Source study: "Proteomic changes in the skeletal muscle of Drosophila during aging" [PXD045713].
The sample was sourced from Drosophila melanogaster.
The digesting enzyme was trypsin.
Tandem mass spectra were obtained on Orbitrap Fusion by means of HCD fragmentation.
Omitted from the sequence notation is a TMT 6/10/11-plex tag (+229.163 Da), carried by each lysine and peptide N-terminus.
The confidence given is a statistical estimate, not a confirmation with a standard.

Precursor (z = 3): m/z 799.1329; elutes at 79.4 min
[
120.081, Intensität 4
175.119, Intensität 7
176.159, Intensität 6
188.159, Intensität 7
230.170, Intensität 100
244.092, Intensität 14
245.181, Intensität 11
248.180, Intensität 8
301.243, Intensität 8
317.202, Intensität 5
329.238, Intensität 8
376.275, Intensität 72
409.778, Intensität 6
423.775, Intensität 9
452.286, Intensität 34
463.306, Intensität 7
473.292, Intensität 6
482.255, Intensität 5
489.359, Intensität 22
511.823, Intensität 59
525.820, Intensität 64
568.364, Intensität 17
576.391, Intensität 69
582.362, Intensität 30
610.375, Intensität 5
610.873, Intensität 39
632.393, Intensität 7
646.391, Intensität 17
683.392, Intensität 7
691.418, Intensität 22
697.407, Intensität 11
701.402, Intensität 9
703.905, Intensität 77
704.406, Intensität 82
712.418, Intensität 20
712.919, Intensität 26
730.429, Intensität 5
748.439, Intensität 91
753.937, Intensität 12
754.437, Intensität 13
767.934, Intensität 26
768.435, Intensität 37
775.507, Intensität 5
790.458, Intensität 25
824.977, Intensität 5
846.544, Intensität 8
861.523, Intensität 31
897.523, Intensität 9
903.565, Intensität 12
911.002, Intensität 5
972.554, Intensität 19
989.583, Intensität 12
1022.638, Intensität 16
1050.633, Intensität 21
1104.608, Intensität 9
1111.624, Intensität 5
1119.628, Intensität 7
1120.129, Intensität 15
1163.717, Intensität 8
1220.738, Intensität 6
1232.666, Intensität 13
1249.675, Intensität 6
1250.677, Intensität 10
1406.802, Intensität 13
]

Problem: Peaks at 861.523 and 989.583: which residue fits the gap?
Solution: Taking the difference yields 128.060, in agreement with glutamine (Q), residue mass 128.059.

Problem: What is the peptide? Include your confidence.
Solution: SKTAGFIGADQLGDSLK
Posterior probability: 0.99

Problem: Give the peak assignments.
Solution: 120.081 (imm(F)), 230.170 (intact tag), 244.092 (internal DQ), 245.181 (y_2++), 317.202 (b_1+), 376.275 (y_1+), 423.775 (b_4++), 452.286 (b_5++), 489.359 (y_2+), 525.820 (b_6++), 576.391 (y_3+), 582.362 (b_7++), 610.873 (b_8++), 646.391 (b_9++), 691.418 (y_4+), 703.905 (b_10++), 704.406 (b_10++ M+1), 730.429 (y_5-H2O+), 748.439 (y_5+), 767.934 (b_11++), 768.435 (b_11++ M+1), 775.507 (b_3+), 846.544 (b_4+), 861.523 (y_6+), 903.565 (b_5+), 972.554 (y_7-NH3+), 989.583 (y_7+), 1022.638 (a_6+), 1050.633 (b_6+), 1104.608 (y_8+), 1163.717 (b_7+), 1220.738 (b_8+), 1232.666 (y_10+), 1406.802 (b_10+)

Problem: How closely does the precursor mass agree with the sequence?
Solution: With a calculated m/z of 799.1315, the error comes to +1.7 ppm.

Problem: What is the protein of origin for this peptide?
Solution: Malate dehydrogenase, mitochondrial (Mdh2, Q9VEB1), residues 75 to 91.

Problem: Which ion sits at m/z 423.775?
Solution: The ion b_4++ gives the peak at m/z 423.775; it corresponds to the first 4 residues (SKTA), charge 2+.